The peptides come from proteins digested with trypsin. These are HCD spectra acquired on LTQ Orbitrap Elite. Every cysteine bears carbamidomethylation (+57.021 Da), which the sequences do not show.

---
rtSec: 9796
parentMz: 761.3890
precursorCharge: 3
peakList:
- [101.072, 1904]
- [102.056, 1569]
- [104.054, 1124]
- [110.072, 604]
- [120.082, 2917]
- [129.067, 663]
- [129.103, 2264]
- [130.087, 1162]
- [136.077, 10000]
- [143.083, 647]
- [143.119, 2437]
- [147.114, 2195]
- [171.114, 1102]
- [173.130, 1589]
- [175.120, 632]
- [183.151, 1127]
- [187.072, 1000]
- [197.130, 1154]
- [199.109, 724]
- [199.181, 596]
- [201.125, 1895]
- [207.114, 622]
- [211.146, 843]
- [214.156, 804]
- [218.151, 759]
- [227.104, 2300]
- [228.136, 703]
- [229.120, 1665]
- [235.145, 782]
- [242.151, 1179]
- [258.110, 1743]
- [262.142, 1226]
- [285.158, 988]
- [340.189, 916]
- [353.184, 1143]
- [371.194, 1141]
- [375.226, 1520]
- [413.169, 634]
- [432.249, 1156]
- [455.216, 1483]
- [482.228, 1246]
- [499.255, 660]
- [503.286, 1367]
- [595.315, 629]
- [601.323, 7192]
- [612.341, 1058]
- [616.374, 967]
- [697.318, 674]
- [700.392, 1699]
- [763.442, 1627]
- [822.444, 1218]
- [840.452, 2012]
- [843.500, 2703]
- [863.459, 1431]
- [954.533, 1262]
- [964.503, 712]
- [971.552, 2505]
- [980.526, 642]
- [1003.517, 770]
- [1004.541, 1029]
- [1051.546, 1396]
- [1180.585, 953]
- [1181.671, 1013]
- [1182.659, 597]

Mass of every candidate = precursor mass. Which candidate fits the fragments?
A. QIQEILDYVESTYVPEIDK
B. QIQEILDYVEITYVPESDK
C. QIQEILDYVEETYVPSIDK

A, that is, QIQEILDYVESTYVPEIDK. In terms of matched b and y ions, the counts are 14 for A, 9 for B and 10 for C.

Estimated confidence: 99%
Peaks accounted for:
| m/z | ion |
|---|---|
| 101.072 | a1 |
| 102.056 | immonium E |
| 129.103 | y1-18 |
| 130.087 | y1-17 |
| 136.077 | immonium Y |
| 147.114 | y1 |
| 197.130 | internal VP |
| 199.109 | internal PE-28 |
| 201.125 | internal LD-28 |
| 214.156 | a2 |
| 227.104 | internal PE |
| 229.120 | internal LD |
| 242.151 | b2 |
| 258.110 | internal QE |
| 262.142 | y2 |
| 340.189 | internal PEI |
| 353.184 | b3-17 |
| 371.194 | internal IQE |
| 375.226 | y3 |
| 455.216 | internal PEID |
| 482.228 | b4-17 |
| 499.255 | b4 |
| 595.315 | b5-17 |
| 601.323 | y5 |
| 612.341 | b5 |
| 700.392 | y6 |
| 822.444 | b7-18 |
| 840.452 | b7 |
| 863.459 | y7 |
| 964.503 | y8 |
| 1003.517 | b8 |
| 1051.546 | y9 |
| 1180.585 | y10 |